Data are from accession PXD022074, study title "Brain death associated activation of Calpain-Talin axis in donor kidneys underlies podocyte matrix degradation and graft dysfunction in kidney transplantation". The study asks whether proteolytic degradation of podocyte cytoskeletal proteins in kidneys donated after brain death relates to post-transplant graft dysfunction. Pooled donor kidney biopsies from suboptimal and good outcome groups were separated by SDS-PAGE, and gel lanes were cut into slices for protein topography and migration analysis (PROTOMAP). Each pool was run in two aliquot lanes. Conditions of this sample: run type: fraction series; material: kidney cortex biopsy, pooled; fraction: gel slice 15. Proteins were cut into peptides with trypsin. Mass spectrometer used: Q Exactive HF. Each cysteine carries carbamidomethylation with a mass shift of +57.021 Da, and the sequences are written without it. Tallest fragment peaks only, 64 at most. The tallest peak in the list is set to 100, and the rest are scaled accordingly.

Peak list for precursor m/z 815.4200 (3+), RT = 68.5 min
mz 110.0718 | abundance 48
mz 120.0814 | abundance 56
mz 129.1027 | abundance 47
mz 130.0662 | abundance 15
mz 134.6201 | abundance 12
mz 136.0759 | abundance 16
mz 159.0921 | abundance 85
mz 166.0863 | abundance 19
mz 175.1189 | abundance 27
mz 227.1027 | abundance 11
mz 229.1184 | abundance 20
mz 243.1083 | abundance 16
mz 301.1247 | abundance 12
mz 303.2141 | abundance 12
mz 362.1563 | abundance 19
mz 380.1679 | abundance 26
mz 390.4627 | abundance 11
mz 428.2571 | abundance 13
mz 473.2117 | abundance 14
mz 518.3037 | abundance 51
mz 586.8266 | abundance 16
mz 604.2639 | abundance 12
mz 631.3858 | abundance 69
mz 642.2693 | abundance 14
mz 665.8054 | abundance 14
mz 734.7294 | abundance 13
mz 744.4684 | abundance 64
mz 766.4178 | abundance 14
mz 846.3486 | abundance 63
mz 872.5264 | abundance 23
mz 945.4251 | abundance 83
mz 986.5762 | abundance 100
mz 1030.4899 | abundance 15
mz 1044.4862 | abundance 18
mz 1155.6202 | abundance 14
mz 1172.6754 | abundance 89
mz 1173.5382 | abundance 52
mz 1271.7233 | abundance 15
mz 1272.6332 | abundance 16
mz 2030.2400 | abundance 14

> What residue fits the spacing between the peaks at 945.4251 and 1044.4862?
The gap amounts to 99.0611; the matching residue is valine (V) at residue mass 99.0684.

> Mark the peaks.
175.1189: y1 +R
303.2141: y2 +K
518.3037: y4 +SQ
631.3858: y5 +L
744.4684: y6 +L
872.5264: y7 +Q
986.5762: y8 +N
1172.6754: y9 +W
586.8266: y9^2
1271.7233: y10 +V
243.1083: b2 +NQ
380.1679: b3 +H
642.2693: b5 +FD
846.3486: b7 +GF
945.4251: b8 +V
473.2117: b8^2
1044.4862: b9 +V
1173.5382: b10 +E
428.2571: y7-17^2
1155.6202: y9-17
362.1563: b3-18
229.1184: int. VE
110.0718: immonium H
120.0814: immonium F
159.0921: immonium W

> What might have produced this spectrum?
#1 NQHFDGFVVEVWNQLLSQKR (confidence 99%)

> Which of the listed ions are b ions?
b2, b3, b5, b7, b8, b9 and b10.

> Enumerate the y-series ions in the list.
y1, y2, y4, y5, y6, y7, y8, y9 and y10.